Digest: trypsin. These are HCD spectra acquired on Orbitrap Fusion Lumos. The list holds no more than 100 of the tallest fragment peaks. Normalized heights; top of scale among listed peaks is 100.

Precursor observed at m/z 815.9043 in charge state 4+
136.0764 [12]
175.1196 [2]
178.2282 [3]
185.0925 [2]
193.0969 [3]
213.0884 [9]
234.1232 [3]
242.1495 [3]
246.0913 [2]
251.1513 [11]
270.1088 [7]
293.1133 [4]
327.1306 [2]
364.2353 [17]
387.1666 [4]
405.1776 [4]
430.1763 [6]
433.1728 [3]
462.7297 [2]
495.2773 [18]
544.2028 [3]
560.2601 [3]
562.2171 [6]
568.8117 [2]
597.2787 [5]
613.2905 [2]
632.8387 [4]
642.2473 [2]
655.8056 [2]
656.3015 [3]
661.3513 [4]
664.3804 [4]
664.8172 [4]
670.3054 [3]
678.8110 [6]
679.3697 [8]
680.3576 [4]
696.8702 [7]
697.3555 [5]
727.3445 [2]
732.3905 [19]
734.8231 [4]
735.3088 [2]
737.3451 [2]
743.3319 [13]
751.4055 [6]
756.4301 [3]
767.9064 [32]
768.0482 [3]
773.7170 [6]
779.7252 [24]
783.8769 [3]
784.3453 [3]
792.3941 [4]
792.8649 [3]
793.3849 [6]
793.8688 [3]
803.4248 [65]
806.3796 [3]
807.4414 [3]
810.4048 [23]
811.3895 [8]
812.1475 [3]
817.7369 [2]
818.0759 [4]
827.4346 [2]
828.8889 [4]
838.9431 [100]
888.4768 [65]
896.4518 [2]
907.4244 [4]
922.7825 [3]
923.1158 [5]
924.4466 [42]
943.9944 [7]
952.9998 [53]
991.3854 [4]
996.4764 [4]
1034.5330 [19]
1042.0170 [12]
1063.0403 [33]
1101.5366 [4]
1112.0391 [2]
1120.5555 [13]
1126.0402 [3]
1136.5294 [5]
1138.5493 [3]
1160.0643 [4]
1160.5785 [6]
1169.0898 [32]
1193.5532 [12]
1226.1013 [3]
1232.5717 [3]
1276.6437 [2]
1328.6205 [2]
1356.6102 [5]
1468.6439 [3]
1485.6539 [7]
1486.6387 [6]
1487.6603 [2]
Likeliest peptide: IHIMPSMNPDGYEVAAAAQERDISGYLVGR, very strong
Modified residues: none; Chemical formula: C141H222N40O45S2; Measured neutral mass: 3259.588 Da; Order not shown by the fragments: I1-H2, P5-S6, E20-S24, G25-G29
Peak identities: 175.12 -> y1, 664.38 -> y6, 632.84 -> y11++, 696.87 -> y12++, 732.39 -> y13++, 767.91 -> y14++, 803.42 -> y15++, 838.94 -> y16++, 888.48 -> y17++, 953.00 -> y18++, 1034.53 -> y19++, 1063.04 -> y20++, 1120.56 -> y21++, 1169.09 -> y22++, 779.73 -> y22+++, 1226.10 -> y23++, 817.74 -> y23+++, 922.78 -> y26+++, 251.15 -> b2, 364.24 -> b3, 495.28 -> b4, 679.37 -> b6, 810.40 -> b7, 924.45 -> b8, 462.73 -> b8++, 1136.53 -> b10, 1193.55 -> b11, 597.28 -> b11++, 1356.61 -> b12, 678.81 -> b12++, 1485.65 -> b13, 743.33 -> b13++, 792.86 -> b14++, 943.99 -> y18-H2O++, 1112.04 -> y21-NH3++, 1160.58 -> y22-NH3++, 661.35 -> b6-H2O, 792.39 -> b7-H2O, 907.42 -> b8-NH3, 560.26 -> b10-NH3++, 734.82 -> b13-NH3++, 896.45 -> a8, 1328.62 -> a12, 185.09 -> PS internal, 213.09 -> PD internal, 242.15 -> VAA internal, 246.09 -> MN internal, 270.11 -> PDG internal, 293.11 -> YE internal, 327.13 -> NPD internal, 430.18 -> PSMN internal, 433.17 -> PDGY internal, 562.22 -> PDGYE internal, 136.08 -> immonium Y, 818.08 -> y23+++ 13C, 923.12 -> y26+++ 13C